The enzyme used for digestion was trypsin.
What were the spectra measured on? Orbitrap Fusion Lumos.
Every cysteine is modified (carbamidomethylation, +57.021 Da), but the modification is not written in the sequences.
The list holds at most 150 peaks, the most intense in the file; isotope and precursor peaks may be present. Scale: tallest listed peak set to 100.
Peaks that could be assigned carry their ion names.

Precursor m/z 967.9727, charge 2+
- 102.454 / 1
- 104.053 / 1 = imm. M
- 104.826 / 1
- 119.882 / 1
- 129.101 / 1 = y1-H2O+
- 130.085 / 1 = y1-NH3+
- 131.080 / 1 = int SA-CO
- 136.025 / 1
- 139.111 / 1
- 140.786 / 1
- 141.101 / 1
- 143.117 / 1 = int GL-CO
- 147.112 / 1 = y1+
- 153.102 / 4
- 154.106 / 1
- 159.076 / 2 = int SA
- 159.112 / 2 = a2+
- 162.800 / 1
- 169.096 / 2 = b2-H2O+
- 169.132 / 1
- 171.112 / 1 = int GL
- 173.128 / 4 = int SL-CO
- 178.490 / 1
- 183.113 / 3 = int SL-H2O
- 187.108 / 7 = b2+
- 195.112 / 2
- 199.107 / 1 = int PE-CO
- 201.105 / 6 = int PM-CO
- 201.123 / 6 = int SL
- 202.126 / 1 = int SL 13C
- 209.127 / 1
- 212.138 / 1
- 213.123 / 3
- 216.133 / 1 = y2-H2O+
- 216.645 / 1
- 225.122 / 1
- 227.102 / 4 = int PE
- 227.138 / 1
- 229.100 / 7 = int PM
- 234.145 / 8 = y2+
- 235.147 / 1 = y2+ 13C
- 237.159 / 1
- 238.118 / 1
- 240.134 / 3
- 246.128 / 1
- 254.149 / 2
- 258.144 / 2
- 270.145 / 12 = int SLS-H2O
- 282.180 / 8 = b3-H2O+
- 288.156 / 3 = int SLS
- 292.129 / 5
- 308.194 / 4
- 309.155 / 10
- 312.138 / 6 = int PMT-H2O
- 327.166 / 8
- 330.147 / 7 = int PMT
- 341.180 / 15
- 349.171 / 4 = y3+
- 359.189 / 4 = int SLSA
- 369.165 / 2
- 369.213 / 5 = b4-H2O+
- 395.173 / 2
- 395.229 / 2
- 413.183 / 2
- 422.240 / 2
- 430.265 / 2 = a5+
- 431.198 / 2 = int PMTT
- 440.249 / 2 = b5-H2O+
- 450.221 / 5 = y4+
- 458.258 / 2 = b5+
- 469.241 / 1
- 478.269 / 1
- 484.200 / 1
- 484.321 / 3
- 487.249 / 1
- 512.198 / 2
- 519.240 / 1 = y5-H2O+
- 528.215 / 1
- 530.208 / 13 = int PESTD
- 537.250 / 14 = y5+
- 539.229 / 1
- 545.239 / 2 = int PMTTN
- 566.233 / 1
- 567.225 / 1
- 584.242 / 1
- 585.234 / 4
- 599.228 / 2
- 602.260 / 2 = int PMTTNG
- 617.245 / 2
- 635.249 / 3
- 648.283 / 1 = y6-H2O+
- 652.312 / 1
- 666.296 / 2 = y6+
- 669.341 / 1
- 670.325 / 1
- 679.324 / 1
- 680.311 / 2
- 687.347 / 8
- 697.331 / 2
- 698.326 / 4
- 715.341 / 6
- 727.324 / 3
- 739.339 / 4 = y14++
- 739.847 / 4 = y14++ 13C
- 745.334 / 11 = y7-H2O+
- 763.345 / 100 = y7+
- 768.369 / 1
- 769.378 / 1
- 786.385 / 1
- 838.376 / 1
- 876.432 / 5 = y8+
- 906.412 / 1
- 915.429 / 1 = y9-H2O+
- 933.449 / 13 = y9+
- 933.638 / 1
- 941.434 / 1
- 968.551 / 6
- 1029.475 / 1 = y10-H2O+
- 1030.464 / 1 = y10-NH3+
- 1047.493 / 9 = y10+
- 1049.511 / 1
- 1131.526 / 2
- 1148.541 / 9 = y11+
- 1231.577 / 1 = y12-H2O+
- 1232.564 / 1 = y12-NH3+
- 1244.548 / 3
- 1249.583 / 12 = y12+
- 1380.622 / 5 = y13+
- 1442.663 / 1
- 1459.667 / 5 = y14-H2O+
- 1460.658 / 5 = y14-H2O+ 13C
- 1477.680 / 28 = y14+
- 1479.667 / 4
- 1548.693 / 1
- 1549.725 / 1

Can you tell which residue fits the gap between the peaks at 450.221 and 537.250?
The residue mass of serine (S) is 87.032, which matches the gap of 87.029.

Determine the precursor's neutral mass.
Mass (neutral) 1933.931 Da, computed as (m/z − 1.00728) × 2.

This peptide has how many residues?
Residue count: 19.

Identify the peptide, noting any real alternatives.
* VSLSAPMTTNGLPESTDSK: 0.99

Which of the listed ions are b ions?
b2 and b5.

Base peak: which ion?
Identity of m/z 763.345: y7+ - the last 7 residues (PESTDSK), charge 1+.

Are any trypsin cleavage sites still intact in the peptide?
No site was missed.